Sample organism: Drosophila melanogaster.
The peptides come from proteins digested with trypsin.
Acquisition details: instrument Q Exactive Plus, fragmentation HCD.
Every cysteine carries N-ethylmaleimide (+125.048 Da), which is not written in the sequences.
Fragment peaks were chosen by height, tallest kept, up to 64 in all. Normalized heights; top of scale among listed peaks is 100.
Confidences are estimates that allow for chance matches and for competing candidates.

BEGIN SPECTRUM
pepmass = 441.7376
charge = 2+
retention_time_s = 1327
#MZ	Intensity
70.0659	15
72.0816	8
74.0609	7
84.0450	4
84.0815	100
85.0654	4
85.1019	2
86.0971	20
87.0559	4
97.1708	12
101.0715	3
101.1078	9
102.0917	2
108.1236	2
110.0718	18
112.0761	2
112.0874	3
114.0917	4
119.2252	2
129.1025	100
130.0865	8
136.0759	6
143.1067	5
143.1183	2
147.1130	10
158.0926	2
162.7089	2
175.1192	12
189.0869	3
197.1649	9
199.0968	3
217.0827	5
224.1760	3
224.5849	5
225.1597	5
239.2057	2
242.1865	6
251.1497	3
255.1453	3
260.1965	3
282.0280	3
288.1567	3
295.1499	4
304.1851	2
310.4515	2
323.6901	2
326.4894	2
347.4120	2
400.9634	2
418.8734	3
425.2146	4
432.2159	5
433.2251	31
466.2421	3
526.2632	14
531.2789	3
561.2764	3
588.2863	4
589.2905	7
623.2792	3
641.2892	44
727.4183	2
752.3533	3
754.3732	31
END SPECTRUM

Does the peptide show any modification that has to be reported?
Nope.

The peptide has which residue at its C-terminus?
Arginine, i.e. R.

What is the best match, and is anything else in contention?
KLDTYSR
Posterior probability: 99%

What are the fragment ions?
Imm-T at 74.0609 | Imm-K-NH3 at 84.0815 | Imm-L/I at 86.0971 | a1 at 101.1078 | Imm-R-NH3 at 112.0874 | Imm-Y at 136.0759 | y1-NH3 at 158.0926 | y1 at 175.1192 | b2-H2O at 224.1760 | b2-NH3 at 225.1597 | b2 at 242.1865 | y3 at 425.2146 | precursor-NH3 2+ at 433.2251 | y4 at 526.2632 | y5-H2O at 623.2792 | y5 at 641.2892 | y6 at 754.3732

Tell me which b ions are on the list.
b2.